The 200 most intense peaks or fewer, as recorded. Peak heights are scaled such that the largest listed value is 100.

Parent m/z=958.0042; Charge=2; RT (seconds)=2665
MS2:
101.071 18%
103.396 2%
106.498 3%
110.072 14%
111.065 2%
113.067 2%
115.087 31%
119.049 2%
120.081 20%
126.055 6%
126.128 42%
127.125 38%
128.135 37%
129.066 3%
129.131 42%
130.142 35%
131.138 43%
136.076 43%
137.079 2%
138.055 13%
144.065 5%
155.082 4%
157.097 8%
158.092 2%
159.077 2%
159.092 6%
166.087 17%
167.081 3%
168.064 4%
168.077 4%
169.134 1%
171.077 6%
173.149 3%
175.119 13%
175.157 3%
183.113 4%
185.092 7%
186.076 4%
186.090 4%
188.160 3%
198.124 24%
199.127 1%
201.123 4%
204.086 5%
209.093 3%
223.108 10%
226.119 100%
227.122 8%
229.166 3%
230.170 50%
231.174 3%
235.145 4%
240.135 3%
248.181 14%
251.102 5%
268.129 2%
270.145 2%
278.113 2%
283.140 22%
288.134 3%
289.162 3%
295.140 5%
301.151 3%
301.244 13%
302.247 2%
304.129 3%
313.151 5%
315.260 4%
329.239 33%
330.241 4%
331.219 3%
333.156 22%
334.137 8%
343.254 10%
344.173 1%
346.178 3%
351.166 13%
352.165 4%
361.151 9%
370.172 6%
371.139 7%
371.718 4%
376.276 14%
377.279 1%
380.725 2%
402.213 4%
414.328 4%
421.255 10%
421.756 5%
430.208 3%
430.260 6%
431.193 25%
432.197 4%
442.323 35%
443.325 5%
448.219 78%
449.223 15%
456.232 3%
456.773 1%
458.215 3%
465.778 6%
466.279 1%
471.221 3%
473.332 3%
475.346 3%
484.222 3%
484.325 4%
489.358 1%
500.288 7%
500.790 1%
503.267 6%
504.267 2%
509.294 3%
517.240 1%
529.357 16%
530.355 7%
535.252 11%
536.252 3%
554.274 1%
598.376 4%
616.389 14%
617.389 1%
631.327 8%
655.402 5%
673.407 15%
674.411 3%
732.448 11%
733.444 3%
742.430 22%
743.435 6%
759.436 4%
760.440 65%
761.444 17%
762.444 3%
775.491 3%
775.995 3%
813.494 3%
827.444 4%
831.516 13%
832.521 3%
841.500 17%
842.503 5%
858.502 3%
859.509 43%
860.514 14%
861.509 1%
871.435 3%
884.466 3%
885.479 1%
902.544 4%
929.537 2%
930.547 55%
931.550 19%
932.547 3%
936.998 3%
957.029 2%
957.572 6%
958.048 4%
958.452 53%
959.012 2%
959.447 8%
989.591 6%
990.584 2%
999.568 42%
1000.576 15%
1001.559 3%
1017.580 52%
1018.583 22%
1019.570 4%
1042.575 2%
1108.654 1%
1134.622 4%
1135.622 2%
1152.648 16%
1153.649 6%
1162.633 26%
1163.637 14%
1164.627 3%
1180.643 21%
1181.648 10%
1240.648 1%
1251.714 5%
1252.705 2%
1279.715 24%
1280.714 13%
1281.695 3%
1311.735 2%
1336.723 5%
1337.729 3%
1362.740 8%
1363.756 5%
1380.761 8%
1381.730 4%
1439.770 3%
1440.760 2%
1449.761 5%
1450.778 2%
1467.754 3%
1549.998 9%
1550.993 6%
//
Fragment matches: 101.071 imm(Q), 120.081 imm(F), 126.128 reporter, 127.125 reporter, 128.135 reporter, 129.131 reporter, 130.142 reporter, 131.138 reporter, 136.076 imm(Y), 137.079 imm(Y) iso1, 157.097 int SP-CO, 159.077 int AS, 166.087 y1, 167.081 int SP-H2O, 183.113 int IS-H2O, 185.092 int SP, 198.124 int PQ-CO, 199.127 int PQ-CO iso1, 201.123 int IS, 223.108 y2, 226.119 int PQ, 227.122 int PQ iso1, 230.170 intact tag, 231.174 intact tag iso1, 251.102 int SY, 283.140 int PQG, 295.140 int SPQ-H2O, 301.244 a1, 302.247 a1 iso1, 313.151 int SPQ, 329.239 b1, 330.241 b1 iso1, 333.156 y3-H2O, 334.137 y3-NH3, 351.166 y3, 370.172 int SPQG, 414.328 a2, 430.208 y4-H2O, 431.193 y4-NH3, 432.197 y4-NH3 iso1, 442.323 b2, 443.325 b2 iso1, 448.219 y4, 449.223 y4 iso1, 517.240 y5-H2O, 529.357 b3, 530.355 b3 iso1, 535.252 y5, 536.252 y5 iso1, 598.376 b4-H2O, 616.389 b4, 617.389 b4 iso1, 655.402 b5-H2O, 673.407 b5, 674.411 b5 iso1, 732.448 a6, 742.430 b6-H2O, 743.435 b6-H2O iso1, 760.440 b6, 761.444 b6 iso1, 762.444 b6 iso2, 831.516 a7, 832.521 a7 iso1, 841.500 b7-H2O, 842.503 b7-H2O iso1, 859.509 b7, 860.514 b7 iso1, 930.547 b8, 931.550 b8 iso1, 932.547 b8 iso2, 989.591 a9, 999.568 b9-H2O, 1000.576 b9-H2O iso1, 1017.580 b9, 1018.583 b9 iso1, 1152.648 a10, 1153.649 a10 iso1, 1162.633 b10-H2O, 1163.637 b10-H2O iso1, 1180.643 b10, 1181.648 b10 iso1, 1251.714 a11, 1279.715 b11, 1280.714 b11 iso1, 1362.740 b12-H2O, 1380.761 b12
Candidate: [TMT6plex]-VISSGSVASYVTSPQGF (near certain, 99%)
Modified residues: a TMT 6/10/11-plex tag on the N-terminus
Elemental formula: C83[13C]4H136N19[15N]O28
Calculated monoisotopic mass: 1913.9937 Da
Intensity explained: 74%
Peptide ends: one end was not made by the enzyme
Order taken from the database: none

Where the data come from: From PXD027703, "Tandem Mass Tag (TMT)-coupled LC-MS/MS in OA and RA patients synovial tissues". The sample derives from Homo sapiens. Sample details: run type: fraction series; material: synovial tissue; mixed groups: rheumatoid arthritis pools and osteoarthritis pools; extract: high pH reversed-phase peptide fraction. Enzymatic digestion was performed using trypsin. Spectra from Q Exactive, fragmentation method HCD.